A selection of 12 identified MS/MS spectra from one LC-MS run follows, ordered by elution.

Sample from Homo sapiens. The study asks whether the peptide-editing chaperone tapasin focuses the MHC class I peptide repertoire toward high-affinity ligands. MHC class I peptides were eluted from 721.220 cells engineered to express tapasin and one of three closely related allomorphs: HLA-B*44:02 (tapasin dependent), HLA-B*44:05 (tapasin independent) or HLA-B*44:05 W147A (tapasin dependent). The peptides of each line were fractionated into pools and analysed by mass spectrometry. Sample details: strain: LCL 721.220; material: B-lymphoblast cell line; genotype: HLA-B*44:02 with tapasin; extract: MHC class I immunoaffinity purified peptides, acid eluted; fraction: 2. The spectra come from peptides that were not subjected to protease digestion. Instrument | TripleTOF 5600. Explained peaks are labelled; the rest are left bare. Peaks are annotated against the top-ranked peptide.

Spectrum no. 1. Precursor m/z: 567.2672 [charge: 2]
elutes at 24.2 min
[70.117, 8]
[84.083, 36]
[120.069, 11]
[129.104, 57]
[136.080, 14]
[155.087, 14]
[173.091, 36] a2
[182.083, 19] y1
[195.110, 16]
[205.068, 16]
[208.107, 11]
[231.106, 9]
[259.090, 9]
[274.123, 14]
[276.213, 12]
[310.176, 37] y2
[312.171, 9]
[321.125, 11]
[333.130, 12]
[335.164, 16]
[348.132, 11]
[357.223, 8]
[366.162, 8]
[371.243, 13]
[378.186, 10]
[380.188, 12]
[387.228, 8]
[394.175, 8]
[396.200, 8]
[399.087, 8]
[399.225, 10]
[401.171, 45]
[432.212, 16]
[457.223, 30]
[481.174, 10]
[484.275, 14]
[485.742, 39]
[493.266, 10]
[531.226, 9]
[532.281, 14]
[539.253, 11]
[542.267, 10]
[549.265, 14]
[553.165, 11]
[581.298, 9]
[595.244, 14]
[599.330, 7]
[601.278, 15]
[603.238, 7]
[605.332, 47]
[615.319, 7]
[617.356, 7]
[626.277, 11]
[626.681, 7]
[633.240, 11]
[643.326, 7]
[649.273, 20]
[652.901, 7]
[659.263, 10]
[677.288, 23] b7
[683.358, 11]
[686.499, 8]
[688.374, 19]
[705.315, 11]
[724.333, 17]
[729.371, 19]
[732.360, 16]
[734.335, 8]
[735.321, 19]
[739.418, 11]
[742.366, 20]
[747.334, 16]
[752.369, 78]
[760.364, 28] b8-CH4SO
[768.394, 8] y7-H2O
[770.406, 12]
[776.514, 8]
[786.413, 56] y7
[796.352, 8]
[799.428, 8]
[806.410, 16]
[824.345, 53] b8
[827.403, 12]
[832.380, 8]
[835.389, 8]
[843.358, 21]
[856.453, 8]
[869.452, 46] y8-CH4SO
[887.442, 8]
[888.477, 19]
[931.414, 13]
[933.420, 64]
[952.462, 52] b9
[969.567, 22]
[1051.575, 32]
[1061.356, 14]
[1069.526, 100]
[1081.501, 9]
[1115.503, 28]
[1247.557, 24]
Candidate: AEM[+15.9949]GKGSFKY - very likely, 85%; something unlisted - long shot, 15%
Elemental formula: C50H76N12O16S
Bond coverage: 4 of 9
Neutral mass: 1132.520 Da

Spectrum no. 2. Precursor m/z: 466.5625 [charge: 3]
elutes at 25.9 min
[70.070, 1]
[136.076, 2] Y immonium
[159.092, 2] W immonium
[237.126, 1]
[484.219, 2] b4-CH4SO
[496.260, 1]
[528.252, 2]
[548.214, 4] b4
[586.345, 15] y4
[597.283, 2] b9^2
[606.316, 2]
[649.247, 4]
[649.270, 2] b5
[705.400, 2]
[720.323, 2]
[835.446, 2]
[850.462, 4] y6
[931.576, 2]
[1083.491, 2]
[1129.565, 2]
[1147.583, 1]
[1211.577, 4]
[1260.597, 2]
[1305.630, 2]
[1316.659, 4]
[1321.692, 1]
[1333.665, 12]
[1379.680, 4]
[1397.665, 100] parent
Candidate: M[+15.9949]ERDTYPRKW - very likely, 90%
Elemental formula: C61H92N18O18S
Bond coverage: 4 of 9
Species: Homo sapiens
Neutral mass: 1396.666 Da

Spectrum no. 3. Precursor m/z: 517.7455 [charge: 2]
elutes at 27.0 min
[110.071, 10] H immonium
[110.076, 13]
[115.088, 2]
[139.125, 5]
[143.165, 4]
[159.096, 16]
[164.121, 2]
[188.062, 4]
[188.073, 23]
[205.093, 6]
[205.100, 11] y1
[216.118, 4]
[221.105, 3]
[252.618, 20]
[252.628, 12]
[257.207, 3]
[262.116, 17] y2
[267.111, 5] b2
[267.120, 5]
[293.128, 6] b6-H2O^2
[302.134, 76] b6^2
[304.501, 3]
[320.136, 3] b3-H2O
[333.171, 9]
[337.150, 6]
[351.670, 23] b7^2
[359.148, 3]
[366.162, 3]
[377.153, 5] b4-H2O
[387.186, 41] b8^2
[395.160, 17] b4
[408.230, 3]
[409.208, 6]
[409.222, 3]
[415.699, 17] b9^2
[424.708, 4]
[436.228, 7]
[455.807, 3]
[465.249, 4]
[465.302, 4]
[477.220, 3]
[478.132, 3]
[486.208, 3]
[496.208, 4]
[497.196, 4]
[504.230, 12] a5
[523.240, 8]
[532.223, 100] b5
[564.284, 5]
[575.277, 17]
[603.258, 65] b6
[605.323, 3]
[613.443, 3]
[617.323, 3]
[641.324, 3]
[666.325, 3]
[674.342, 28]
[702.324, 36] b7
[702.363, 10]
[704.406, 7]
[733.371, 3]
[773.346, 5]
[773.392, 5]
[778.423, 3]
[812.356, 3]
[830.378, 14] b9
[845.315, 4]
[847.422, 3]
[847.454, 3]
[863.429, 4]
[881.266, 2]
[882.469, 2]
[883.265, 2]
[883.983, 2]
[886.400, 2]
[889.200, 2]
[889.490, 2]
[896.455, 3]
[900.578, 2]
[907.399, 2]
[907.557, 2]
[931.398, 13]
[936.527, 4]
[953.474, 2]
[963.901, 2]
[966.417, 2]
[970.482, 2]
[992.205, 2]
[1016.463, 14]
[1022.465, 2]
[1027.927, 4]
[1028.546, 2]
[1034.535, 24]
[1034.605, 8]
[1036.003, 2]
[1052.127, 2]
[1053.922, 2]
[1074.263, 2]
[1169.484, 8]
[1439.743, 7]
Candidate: HEAGHAVAGW - near certain, 99%
Elemental formula: C46H63N15O13
Bond coverage: 7 of 9
Species: Homo sapiens
Neutral mass: 1033.476 Da

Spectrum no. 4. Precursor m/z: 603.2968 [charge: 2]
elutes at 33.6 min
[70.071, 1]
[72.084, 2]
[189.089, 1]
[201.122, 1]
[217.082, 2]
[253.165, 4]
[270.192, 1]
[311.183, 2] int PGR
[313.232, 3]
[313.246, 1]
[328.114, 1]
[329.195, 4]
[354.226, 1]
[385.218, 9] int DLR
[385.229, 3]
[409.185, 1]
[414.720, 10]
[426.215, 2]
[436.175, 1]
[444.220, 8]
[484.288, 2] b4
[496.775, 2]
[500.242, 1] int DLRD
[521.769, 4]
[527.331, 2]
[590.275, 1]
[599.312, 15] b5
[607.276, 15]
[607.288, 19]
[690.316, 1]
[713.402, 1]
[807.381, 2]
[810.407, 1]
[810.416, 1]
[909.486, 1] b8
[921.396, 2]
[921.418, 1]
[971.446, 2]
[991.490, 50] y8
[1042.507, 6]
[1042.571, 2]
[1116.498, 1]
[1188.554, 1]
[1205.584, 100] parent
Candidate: VDLRDPGRDY - very likely, 90%
Elemental formula: C51H80N16O18
Bond coverage: 4 of 9
Species: Homo sapiens
Neutral mass: 1204.579 Da

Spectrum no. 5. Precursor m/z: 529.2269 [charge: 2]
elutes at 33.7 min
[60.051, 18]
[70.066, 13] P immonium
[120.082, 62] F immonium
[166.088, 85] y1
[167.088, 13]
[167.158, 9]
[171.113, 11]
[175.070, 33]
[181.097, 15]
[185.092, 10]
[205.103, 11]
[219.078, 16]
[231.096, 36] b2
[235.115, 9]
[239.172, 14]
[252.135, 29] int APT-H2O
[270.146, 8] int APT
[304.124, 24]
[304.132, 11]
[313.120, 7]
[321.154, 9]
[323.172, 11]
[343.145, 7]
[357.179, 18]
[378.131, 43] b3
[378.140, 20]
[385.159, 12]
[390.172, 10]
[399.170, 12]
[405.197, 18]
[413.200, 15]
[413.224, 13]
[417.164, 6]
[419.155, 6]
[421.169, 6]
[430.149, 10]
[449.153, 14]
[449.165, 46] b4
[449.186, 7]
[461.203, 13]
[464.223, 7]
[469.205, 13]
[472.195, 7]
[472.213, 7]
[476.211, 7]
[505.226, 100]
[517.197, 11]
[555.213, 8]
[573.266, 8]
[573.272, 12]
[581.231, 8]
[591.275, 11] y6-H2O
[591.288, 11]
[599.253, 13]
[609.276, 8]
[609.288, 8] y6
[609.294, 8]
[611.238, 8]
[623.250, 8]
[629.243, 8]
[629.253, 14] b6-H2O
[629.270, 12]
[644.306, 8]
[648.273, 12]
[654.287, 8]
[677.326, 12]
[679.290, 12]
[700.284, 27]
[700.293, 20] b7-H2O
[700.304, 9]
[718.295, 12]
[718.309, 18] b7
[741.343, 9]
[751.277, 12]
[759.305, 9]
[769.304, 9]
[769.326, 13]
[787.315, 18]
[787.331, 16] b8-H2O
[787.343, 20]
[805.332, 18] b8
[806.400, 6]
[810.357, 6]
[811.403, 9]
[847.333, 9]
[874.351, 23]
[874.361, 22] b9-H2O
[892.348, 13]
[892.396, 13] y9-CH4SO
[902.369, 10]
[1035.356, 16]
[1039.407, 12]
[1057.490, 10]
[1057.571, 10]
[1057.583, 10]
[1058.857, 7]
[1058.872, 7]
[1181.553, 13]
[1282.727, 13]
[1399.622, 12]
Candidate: TEM[+15.9949]APTASSF - near certain, 99%
Elemental formula: C44H68N10O18S
Bond coverage: 6 of 9
Species: Homo sapiens
Neutral mass: 1056.439 Da

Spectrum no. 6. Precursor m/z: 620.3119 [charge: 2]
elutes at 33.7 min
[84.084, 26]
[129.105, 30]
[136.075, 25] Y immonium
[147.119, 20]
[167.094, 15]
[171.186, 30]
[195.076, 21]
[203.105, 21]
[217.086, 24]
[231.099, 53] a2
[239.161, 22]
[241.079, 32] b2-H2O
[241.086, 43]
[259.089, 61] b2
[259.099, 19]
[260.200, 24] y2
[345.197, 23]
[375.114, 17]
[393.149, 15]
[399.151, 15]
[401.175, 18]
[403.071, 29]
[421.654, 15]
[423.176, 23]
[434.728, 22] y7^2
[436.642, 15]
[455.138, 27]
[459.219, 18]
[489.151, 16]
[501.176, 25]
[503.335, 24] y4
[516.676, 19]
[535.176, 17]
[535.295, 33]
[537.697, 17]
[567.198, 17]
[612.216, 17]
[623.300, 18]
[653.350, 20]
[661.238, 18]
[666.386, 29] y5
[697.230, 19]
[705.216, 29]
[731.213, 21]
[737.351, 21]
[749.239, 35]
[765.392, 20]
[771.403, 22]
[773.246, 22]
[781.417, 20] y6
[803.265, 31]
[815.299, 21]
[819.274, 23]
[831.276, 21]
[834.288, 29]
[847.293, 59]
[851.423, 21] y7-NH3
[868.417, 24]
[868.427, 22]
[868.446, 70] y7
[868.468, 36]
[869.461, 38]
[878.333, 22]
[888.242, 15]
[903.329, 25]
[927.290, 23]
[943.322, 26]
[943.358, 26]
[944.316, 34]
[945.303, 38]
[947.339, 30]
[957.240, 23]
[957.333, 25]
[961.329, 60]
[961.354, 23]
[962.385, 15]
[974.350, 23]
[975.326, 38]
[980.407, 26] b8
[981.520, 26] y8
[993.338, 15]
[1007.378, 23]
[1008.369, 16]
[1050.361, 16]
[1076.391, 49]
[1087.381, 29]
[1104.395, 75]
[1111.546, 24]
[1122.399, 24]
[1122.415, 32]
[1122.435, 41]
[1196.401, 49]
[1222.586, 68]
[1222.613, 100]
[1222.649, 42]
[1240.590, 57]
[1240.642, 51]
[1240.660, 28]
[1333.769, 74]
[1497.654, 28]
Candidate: EEISDYSRKL - very likely, 90%
Elemental formula: C53H86N14O20
Bond coverage: 6 of 9
Species: Homo sapiens
Neutral mass: 1238.609 Da

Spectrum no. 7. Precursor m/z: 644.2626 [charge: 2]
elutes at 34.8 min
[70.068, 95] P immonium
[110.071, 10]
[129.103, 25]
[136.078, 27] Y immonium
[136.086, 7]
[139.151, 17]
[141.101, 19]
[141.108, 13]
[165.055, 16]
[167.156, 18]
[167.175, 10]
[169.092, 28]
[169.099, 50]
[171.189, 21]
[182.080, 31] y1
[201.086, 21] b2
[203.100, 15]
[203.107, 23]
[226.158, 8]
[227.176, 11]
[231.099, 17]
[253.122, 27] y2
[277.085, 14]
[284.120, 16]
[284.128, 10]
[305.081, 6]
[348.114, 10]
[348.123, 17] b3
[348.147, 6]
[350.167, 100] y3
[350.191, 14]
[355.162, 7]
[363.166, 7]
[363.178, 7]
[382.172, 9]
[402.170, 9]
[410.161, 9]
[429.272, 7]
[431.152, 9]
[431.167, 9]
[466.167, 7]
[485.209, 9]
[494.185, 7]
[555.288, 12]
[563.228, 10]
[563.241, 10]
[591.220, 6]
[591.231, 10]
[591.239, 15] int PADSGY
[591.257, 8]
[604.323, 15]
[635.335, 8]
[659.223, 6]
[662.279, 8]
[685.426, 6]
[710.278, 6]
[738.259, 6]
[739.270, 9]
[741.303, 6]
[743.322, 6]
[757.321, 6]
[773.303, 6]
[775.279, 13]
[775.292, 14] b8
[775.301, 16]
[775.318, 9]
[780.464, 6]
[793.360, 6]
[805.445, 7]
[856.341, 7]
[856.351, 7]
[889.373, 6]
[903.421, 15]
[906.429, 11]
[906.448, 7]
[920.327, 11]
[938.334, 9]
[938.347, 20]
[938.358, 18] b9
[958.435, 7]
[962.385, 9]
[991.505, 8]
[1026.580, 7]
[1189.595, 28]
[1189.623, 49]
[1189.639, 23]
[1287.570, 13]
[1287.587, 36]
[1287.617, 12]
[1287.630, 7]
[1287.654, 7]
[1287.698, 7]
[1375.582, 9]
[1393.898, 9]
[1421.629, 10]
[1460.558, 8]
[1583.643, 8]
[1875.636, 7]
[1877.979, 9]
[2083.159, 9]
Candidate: AEM[+15.9949]PADSGYPAY - near certain, 99%
Elemental formula: C56H78N12O21S
Bond coverage: 6 of 11
Species: Homo sapiens
Neutral mass: 1286.511 Da

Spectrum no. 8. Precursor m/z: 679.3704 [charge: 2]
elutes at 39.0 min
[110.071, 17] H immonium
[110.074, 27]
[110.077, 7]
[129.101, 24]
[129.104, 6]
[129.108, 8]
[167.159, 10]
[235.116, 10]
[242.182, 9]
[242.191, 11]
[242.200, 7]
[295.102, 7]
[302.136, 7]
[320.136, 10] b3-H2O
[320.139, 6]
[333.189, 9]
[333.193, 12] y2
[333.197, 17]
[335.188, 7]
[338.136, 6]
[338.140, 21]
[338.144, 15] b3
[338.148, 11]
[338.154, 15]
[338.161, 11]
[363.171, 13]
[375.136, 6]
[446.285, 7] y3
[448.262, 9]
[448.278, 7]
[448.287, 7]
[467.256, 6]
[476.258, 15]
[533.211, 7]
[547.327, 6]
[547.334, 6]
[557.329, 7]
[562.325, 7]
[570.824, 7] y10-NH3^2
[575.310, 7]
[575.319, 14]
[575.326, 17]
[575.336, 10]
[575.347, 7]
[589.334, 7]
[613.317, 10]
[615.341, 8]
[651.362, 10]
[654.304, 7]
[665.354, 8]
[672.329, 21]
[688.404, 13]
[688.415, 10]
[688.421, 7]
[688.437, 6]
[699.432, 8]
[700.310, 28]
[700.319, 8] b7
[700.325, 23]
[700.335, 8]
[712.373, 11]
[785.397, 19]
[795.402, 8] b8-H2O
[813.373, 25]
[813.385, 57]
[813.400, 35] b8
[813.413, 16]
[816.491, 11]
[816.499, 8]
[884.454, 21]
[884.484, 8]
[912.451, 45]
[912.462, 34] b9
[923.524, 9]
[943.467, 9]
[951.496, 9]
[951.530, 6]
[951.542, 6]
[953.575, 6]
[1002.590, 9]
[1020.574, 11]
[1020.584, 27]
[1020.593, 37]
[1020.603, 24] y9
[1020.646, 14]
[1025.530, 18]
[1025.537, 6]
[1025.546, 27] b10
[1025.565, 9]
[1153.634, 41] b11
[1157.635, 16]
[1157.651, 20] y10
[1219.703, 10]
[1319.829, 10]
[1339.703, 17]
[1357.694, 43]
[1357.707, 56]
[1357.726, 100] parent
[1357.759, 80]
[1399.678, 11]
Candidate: AEHPAGHLVLKW - near certain, 99%
Elemental formula: C64H96N18O15
Bond coverage: 7 of 11
Species: Homo sapiens
Neutral mass: 1356.726 Da

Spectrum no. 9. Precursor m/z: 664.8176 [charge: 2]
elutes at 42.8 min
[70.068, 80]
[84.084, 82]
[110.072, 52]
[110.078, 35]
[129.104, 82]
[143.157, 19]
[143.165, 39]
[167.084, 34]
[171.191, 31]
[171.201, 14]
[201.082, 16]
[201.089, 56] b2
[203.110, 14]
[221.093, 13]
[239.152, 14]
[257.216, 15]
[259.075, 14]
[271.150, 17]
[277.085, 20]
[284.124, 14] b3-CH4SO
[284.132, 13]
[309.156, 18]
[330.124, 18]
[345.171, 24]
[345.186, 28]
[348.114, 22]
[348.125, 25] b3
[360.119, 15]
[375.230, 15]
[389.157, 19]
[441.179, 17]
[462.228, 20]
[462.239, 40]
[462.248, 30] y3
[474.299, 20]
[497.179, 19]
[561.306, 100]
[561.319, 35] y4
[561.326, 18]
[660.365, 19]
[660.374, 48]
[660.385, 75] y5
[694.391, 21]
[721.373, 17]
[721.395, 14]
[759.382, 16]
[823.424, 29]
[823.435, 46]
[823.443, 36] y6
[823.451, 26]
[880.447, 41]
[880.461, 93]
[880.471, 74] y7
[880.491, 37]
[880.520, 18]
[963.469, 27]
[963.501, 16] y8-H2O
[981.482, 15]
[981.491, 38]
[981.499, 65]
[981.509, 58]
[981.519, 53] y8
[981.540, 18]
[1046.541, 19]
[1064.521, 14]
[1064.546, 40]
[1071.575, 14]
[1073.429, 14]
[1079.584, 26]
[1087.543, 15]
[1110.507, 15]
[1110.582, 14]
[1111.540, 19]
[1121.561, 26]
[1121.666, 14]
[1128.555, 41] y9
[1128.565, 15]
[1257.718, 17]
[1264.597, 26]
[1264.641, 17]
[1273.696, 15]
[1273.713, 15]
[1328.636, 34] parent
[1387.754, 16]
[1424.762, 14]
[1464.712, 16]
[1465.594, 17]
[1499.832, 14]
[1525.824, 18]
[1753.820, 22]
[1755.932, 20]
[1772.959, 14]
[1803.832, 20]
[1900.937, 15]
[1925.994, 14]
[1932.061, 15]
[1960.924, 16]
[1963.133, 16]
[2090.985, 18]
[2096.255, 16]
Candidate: AEM[+15.9949]TGYVVTRW - near certain, 98%
Elemental formula: C59H89N15O18S
Bond coverage: 7 of 10
Species: Homo sapiens
Neutral mass: 1327.621 Da

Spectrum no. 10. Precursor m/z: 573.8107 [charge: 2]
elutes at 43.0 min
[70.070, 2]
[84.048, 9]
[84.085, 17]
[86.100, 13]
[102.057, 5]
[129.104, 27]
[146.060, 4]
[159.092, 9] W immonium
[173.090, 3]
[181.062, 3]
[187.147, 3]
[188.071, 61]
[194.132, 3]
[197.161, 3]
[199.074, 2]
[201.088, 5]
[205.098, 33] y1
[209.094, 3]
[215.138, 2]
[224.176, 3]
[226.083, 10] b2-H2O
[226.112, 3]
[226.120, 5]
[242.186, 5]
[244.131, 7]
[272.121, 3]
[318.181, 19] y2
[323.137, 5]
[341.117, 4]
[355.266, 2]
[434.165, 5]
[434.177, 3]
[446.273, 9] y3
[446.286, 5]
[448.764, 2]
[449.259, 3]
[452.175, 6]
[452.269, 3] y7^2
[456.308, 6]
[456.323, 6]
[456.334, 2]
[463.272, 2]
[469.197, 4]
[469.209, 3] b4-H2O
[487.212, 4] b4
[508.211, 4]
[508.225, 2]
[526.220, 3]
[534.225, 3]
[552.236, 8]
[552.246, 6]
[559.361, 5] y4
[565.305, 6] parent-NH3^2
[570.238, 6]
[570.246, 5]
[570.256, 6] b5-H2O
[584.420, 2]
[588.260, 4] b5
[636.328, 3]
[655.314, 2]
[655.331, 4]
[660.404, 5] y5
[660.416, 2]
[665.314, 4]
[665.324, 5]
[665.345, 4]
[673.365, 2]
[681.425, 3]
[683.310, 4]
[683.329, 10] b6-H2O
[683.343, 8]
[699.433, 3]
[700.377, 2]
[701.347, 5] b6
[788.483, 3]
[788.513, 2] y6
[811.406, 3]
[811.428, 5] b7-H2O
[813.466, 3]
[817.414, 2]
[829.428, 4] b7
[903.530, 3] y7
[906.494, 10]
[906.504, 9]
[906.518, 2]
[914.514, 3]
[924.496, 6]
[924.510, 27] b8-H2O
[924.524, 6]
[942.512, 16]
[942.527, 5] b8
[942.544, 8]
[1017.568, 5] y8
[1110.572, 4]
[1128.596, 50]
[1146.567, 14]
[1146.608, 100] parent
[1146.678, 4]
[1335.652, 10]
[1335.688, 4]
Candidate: ENDKTIKLW - near certain, 99%
Elemental formula: C52H83N13O16
Bond coverage: 8 of 8
Neutral mass: 1145.607 Da

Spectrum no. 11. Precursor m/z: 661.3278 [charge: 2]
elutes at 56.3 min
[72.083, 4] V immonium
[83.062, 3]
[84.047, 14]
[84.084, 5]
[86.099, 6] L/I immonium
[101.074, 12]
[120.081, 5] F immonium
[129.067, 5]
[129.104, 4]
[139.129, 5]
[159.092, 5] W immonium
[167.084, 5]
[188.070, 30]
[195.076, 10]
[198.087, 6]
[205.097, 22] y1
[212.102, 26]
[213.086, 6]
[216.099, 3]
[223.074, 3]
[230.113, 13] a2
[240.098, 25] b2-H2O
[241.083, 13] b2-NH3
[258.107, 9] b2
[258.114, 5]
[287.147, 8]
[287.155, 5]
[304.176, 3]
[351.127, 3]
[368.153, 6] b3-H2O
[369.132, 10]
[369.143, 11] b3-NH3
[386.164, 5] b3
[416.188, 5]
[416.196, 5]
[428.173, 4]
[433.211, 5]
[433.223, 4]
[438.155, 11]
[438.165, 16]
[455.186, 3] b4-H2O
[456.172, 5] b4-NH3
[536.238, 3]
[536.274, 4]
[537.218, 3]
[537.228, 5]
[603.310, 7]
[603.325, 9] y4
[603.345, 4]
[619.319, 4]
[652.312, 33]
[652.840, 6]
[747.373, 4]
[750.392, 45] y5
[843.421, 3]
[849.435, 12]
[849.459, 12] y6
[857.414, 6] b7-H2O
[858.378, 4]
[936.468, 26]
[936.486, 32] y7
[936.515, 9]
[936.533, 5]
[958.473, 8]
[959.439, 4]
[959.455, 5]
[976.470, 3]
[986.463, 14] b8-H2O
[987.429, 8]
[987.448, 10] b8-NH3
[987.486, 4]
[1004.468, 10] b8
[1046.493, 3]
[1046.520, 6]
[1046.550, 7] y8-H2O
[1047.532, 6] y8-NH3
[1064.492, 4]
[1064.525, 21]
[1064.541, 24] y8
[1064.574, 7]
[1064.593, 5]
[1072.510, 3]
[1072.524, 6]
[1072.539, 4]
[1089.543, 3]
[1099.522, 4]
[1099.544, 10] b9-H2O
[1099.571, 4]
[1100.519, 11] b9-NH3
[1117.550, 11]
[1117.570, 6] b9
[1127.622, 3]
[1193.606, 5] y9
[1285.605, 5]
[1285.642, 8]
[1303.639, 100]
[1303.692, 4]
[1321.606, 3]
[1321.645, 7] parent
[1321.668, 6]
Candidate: QEQSVFRELW - near certain, 99%
Elemental formula: C60H88N16O18
Bond coverage: 8 of 9
Species: Homo sapiens
Neutral mass: 1320.641 Da

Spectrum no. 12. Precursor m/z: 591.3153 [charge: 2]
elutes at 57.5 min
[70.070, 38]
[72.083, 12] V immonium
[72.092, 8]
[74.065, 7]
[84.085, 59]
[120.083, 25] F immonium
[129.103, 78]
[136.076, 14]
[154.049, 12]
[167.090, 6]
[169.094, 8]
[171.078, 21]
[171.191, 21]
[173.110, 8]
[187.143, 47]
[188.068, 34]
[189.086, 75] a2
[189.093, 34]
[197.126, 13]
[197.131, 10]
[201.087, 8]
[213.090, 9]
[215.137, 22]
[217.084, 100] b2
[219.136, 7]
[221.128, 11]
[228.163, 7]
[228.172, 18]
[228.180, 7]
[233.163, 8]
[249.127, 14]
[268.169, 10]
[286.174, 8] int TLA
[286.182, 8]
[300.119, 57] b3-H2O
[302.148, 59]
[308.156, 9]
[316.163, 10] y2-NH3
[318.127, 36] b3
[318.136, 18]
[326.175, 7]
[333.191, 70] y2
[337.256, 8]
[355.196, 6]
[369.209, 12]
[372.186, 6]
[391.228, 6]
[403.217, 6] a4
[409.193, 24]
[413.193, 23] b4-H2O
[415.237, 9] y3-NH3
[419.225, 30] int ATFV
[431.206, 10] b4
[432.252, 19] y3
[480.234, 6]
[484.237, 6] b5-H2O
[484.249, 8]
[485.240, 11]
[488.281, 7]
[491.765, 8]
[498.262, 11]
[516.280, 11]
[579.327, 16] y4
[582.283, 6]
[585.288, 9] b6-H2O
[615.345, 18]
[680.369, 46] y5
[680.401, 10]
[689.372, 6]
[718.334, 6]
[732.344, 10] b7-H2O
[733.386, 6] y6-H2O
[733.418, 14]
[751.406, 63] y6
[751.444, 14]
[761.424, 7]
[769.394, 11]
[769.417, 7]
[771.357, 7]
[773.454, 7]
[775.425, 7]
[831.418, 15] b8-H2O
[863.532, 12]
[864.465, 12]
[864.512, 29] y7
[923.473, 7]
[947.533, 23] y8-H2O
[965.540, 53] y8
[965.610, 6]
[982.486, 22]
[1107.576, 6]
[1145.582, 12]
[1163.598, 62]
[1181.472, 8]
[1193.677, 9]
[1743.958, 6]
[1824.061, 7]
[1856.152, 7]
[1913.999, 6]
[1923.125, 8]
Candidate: SETLATFVKW - near certain, 99%
Elemental formula: C56H84N12O16
Bond coverage: 7 of 9
Species: Homo sapiens
Neutral mass: 1180.616 Da